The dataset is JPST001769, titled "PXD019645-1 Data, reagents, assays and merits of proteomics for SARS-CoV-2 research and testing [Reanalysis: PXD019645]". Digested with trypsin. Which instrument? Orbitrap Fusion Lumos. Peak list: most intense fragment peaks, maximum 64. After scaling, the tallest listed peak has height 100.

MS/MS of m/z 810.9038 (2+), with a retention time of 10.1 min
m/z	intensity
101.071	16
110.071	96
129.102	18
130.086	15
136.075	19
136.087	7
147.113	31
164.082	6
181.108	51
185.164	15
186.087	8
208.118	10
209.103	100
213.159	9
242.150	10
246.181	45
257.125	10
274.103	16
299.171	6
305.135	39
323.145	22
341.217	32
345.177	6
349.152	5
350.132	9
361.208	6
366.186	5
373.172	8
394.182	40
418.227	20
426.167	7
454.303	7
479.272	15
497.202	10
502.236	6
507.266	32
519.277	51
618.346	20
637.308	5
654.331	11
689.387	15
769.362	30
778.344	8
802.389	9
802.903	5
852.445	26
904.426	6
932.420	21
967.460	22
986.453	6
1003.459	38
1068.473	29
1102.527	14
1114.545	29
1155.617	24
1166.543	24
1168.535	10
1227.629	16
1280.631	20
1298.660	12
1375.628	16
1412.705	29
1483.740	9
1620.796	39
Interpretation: HANALFDYAVTGDVK
ID confidence: firm
Modified residues: none | Molecular formula: C73H109N19O23 | Calculated mass: 1619.7944 Da | Precursor error: -0.8 ppm | Backbone bonds with an ion: 14 of 14 | Measured neutral mass: 1619.793 Da
Peak identities: imm. H at 110.07; y1-18 at 129.10; y1-17 at 130.09; imm. Y at 136.08; y1 at 147.11; a2 at 181.11; int AN at 186.09; b2 at 209.10; y2 at 246.18; int ANA at 257.13; int TGD at 274.10; int NAL at 299.17; b3-18 at 305.14; b3 at 323.15; int DYA at 350.13; y3 at 361.21; a4 at 366.19; int VTGD at 373.17; b4 at 394.18; y4 at 418.23; int FDY at 426.17; a5 at 479.27; int FDYA at 497.20; b9^2+ at 502.24; b5 at 507.27; y5 at 519.28; y6 at 618.35; b6-17 at 637.31; b6 at 654.33; y7 at 689.39; b7 at 769.36; parent-17^2+ at 802.39; y8 at 852.45; a8 at 904.43; b8 at 932.42; y9 at 967.46; b9 at 1003.46; b10 at 1102.53; y10 at 1114.55; y11 at 1227.63; y12 at 1298.66; b13 at 1375.63; y13 at 1412.71; y14 at 1483.74; parent at 1620.80